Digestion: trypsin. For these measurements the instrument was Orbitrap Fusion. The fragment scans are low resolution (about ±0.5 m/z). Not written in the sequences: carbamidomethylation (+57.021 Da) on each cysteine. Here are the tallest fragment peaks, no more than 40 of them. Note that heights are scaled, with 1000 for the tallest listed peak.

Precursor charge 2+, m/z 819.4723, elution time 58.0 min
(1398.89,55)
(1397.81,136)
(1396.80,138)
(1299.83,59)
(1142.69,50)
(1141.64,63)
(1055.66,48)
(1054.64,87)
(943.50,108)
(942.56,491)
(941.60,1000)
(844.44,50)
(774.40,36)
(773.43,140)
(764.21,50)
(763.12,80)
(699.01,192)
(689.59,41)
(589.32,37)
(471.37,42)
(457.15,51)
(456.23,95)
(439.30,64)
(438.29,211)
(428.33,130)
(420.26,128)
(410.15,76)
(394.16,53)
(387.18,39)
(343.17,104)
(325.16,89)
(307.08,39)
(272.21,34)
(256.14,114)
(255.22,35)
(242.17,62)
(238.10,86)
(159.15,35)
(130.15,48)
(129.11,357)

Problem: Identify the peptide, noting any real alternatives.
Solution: IKPGTSLPAPSGIFPR
Estimated probability: 99%
Not ruled out: none

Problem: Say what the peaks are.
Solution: 242.17 [b2] | 255.22 [y2-NH3] | 272.21 [y2] | 471.37 [y9 2+] | 589.32 [y5] | 699.01 [y14 2+] | 763.12 [y15 2+] | 773.43 [y7] | 774.40 [y7 13C] | 844.44 [y8] | 941.60 [y9] | 942.56 [y9 13C] | 1054.64 [y10] | 1055.66 [y10 13C] | 1141.64 [y11] | 1142.69 [y11 13C] | 1299.83 [y13] | 1396.80 [y14] | 1397.81 [y14 13C]

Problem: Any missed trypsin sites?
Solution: Missed cleavages: none.

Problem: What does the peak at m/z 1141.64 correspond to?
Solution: The ion y11 gives the peak at m/z 1141.64; it corresponds to the last 11 residues (SLPAPSGIFPR), charge 1+.

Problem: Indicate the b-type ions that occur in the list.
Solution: b2.

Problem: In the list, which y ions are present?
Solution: y2, y5, y7, y8, y9, y10, y11, y13, y14 and y15.